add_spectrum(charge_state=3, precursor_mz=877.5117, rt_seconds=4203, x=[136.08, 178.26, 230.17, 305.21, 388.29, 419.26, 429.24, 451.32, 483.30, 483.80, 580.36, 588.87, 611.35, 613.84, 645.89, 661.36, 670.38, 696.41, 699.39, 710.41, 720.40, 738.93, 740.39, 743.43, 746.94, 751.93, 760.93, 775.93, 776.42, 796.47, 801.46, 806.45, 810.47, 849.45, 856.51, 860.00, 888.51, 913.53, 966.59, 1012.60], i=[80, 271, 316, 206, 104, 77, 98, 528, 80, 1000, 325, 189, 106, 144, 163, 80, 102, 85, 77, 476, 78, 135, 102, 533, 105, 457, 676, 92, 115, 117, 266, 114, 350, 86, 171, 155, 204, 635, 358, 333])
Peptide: [TMTpro]-NK[TMTpro]DPLNETVVGLYQK[TMTpro] (90%)
Modifications: a TMTpro tag on the N-terminus, a TMTpro tag on K2 and a TMTpro tag on K15; Precursor mass error: -4.9 ppm; Bonds covered: 10 of 14; Observed mass: 2629.513 Da; Residues the ladder does not order: K2-D3, P4-L5, L12-Q14
Annotation: 136.08 -> Imm-Y, 305.21 -> whole tag, 419.26 -> b1, 429.24 -> int ETVV, 451.32 -> y1, 483.80 -> b3^2, 588.87 -> b5^2, 645.89 -> b6^2, 710.41 -> b7^2, 751.93 -> b8-H2O^2, 760.93 -> b8^2, 801.46 -> b9-H2O^2, 810.47 -> b9^2, 860.00 -> b10^2, 888.51 -> b11^2, 966.59 -> b3

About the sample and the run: Species of origin: Mus musculus. The sample: material: heart. For digestion, trypsin was used. Measured on Orbitrap Fusion Lumos (HCD).